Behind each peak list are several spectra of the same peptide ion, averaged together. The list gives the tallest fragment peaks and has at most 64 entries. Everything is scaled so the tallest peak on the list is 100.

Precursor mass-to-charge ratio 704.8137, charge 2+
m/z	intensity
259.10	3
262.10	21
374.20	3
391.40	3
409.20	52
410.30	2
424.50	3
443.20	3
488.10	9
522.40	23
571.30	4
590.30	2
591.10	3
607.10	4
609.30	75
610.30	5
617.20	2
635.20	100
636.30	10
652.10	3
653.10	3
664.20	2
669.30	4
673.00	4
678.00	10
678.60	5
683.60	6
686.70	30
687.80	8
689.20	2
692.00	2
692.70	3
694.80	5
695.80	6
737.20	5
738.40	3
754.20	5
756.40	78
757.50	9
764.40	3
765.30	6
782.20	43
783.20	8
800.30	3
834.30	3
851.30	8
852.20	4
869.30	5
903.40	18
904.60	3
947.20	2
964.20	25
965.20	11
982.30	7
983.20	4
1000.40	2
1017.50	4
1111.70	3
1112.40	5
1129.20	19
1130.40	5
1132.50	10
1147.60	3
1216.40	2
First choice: EM[+15.9949]DNFFSLFSR
Posterior probability: 0.99
Calculated monoisotopic mass: 1407.6129 Da
Source protein: Probable UTP--glucose-1-phosphate uridylyltransferase (fyu1, P78811)
Location: 56-66
Order not fixed by the main ion series: E1-M2, S10-R11
Fragment matches: 259.10 (b2-H2O+), 262.10 (y2+), 374.20 (b3-H2O+), 409.20 (y3+), 410.30 (y3+ isotope), 488.10 (b4-H2O+), 522.40 (y4+), 609.30 (y5+), 610.30 (y5+ isotope), 635.20 (b5-H2O+), 636.30 (b5-H2O+ isotope), 653.10 (b5+), 695.80 (precursor-H2O++), 756.40 (y6+), 757.50 (y6+ isotope), 782.20 (b6-H2O+), 800.30 (b6+), 869.30 (b7-H2O+), 903.40 (y7+), 904.60 (y7+ isotope), 982.30 (b8-H2O+), 983.20 (b8-H2O+ isotope), 1000.40 (b8+), 1017.50 (y8+), 1132.50 (y9+), 1216.40 (b10-H2O+)

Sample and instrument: Origin (species): Schizosaccharomyces pombe. Acquired with CID fragmentation. Fragment masses are of low resolution, good to about 0.5 m/z.